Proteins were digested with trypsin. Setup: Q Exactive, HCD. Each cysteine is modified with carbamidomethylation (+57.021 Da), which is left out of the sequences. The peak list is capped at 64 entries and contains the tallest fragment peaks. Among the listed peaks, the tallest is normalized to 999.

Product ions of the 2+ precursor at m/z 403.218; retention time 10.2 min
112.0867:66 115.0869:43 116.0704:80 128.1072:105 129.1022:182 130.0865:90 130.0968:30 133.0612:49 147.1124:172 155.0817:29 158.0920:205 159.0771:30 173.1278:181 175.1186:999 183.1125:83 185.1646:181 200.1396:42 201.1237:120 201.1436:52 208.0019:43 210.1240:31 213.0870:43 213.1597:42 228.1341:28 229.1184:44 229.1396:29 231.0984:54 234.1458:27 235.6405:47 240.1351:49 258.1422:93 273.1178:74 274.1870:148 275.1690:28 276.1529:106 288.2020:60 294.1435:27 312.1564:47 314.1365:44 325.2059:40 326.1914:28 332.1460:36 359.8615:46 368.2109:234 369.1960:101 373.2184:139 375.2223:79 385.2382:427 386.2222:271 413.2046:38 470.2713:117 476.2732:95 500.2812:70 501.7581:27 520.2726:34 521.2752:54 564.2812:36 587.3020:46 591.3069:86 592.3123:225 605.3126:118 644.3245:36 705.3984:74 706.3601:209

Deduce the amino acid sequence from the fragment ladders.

The neutral mass calculated from the precursor m/z 403.218 and charge 2+ is 804.421 Da.

The y series is read from the C-terminus and starts from water plus a proton (19.018):
y1 147.1124: +128.0946 = K
y2 276.1529: +129.0405 = E
y3 375.2223: +99.0694 = V
y4 476.2732: +101.0509 = T
y5 605.3126: +129.0394 = E
y6 706.3601: +101.0475 = T
From the final y ion to the whole peptide (MH+): 99.07 = V

Spectrum assigned to VTETVEK (calc. 804.423 Da).

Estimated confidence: 99%
Ion assignments: 147.1124 y_1; 276.1529 y_2; 375.2223 y_3; 476.2732 y_4; 605.3126 y_5; 706.3601 y_6; 201.1237 b_2; 129.1022 y_1-H2O; 130.0865 y_1-NH3; 258.1422 y_2-H2O; 587.3020 y_5-H2O; 183.1125 b_2-H2O; 312.1564 b_3-H2O; 413.2046 b_4-H2O; 173.1278 a_2; 314.1365 int(TET-H2O); 332.1460 int(TET)